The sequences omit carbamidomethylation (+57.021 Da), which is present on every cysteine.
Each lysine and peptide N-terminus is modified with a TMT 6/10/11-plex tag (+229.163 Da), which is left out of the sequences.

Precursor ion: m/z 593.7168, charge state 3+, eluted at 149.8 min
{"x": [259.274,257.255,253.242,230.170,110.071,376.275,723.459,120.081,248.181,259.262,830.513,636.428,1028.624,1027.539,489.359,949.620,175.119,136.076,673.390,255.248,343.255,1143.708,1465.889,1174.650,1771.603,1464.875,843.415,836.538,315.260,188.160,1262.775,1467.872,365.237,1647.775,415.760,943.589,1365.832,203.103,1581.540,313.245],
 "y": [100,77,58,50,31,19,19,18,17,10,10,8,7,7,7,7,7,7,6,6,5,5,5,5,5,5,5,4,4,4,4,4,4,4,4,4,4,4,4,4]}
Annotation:
| m/z | ion |
|---|---|
| 376.28 | y1 |
| 489.36 | y2 |
| 636.43 | y3 |
| 723.46 | y4 |
| 836.54 | y5 |
| 949.62 | y6 |
| 830.51 | b3 |
| 415.76 | b3++ |
| 943.59 | b4 |
| 1143.71 | b6 |
| 120.08 | Imm-F |
| 230.17 | tag ion |
Candidate: KQDLLSFIK
Est. probability: 99%
Elemental formula: C75[13C]12H146N15[15N]3O20; Calculated mass: 1778.1274 Da; Cleavages seen: 6 of 8; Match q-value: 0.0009; Neutral mass: 1778.129 Da; Order taken from the database: K1-D3

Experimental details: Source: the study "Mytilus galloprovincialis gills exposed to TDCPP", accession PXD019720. The sample under study is from Mytilus galloprovincialis. Experimental condition: run type: fraction series; material: gills; mixed conditions: control, solvent control (acetone) and TDCPP 10 µg/L at 7 and 28 days; extract: high pH reversed-phase peptide fraction; fraction: fraction 8. Digestion of the proteins employed trypsin. Instrument = LTQ Orbitrap Elite.